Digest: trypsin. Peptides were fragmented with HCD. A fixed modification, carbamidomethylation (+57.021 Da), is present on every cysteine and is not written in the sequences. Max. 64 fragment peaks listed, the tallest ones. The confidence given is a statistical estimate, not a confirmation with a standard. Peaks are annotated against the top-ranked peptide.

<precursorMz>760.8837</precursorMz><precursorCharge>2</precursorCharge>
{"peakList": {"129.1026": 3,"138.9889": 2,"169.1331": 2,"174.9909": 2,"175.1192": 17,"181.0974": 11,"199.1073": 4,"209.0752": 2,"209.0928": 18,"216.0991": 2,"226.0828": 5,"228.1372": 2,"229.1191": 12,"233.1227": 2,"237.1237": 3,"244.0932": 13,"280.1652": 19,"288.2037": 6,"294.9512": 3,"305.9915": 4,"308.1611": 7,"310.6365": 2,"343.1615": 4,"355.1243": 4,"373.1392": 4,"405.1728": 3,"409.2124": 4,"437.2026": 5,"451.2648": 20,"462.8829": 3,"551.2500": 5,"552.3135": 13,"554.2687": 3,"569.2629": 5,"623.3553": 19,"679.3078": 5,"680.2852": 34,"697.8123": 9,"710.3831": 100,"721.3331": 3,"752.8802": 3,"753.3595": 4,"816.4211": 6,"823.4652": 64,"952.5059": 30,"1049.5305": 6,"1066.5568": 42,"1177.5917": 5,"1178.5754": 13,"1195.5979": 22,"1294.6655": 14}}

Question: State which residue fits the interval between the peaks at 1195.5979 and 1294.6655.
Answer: The step is 99.0676; valine (V) has residue mass 99.0684 and matches it.

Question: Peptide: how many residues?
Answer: It has 13 residues.

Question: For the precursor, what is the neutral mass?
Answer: 1519.753 Da, calculated as (m/z − 1.00728) × 2.

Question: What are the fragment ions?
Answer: 175.12 is y1, 288.20 is y2, 451.26 is y3, 552.31 is y4, 623.36 is y5, 710.38 is y6, 823.47 is y7, 952.51 is y8, 1066.56 is y9, 1195.60 is y10, 1294.67 is y11, 569.26 is b5, 1049.53 is y9-NH3, 1177.59 is y10-H2O, 1178.58 is y10-NH3, 209.09 is b2-H2O, 308.16 is b3-H2O, 437.20 is b4-H2O, 551.25 is b5-H2O, 680.29 is b6-H2O, 199.11 is a2, 216.10 is internal Q[+0.9840]N-CO, 229.12 is internal VQ[+0.9840], 244.09 is internal Q[+0.9840]N, 343.16 is internal VQ[+0.9840]N, 355.12 is internal Q[+0.9840]NE-H2O, 373.14 is internal Q[+0.9840]NE

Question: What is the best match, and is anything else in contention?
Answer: EPVQ[+0.9840]NEISATYIR [almost certain, 99%]